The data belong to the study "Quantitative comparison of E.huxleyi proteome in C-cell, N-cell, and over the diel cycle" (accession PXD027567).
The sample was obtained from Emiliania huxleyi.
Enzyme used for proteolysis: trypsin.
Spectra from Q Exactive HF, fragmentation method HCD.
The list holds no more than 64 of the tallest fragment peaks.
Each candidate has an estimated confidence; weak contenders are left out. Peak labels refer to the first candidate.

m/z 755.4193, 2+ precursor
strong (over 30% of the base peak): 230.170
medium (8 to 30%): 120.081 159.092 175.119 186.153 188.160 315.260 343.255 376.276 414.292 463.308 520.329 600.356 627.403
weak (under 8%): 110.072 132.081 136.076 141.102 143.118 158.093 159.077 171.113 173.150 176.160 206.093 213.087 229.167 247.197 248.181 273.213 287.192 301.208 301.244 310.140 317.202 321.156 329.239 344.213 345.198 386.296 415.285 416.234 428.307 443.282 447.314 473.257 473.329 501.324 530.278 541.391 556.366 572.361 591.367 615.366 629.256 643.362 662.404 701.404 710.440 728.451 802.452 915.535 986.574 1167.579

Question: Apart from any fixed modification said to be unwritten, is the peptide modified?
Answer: Yes, modified as follows: a TMT 6/10/11-plex tag on the N-terminus.

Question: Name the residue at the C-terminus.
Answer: R (arginine).

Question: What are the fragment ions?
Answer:
136.076	Y immonium
158.093	y1-NH3
159.092	W immonium
175.119	y1
230.170	intact tag
315.260	a1
321.156	y2-NH3
343.255	b1
386.296	a2
414.292	b2
473.329	a3
501.324	b3
572.361	b4
701.404	b5
802.452	b6
915.535	b7
986.574	b8
1167.579	y10

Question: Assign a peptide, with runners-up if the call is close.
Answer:
- (tmt)-IASAETLAWYR	near certain, 99%

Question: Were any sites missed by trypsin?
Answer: No.

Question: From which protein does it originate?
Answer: Light harvesting protein (Lhcf10_2, R1DCN2), residues 55 to 65.

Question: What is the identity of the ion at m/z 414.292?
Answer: Ion: b2. m/z: 414.292. Corresponds to the first 2 residues (IA), charge 1+.

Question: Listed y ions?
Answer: y1 and y10.